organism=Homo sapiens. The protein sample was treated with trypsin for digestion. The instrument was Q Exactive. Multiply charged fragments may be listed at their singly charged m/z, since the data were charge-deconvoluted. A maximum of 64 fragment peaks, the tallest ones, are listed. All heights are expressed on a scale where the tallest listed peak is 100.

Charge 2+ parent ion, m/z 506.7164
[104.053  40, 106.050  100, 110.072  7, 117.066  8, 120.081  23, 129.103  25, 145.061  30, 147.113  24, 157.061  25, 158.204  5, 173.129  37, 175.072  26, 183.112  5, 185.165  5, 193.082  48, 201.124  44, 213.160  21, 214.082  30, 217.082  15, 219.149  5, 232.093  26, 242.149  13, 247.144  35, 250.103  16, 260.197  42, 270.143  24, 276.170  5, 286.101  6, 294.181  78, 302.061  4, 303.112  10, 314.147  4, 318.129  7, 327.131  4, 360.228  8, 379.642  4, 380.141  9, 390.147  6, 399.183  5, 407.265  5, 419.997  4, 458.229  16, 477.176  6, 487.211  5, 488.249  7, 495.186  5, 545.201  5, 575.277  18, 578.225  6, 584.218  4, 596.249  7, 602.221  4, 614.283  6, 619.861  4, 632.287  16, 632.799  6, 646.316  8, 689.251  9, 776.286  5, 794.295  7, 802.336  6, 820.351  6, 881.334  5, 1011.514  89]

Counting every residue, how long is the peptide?
Residues: 11.

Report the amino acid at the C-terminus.
Serine, symbol S.

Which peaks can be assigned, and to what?
106.050 (y1+), 193.082 (y2+), 250.103 (y3+), 495.186 (y6+), 201.124 (b2+), 632.287 (b7+), 820.351 (b9+), 175.072 (y2-H2O+), 232.093 (y3-H2O+), 477.176 (y6-H2O+), 578.225 (y7-H2O+), 794.295 (y9-H2O+), 881.334 (y10-H2O+), 183.112 (b2-H2O+), 270.143 (b3-H2O+), 614.283 (b7-H2O+), 802.336 (b9-H2O+), 173.129 (a2+), 117.066 (internal-GS-CO), 145.061 (internal-GS), 217.082 (internal-SE), 303.112 (internal-GGMG), 318.129 (internal-SET), 104.053 (imm(M))

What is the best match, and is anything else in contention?
- LSSETGGMGSS [0.99]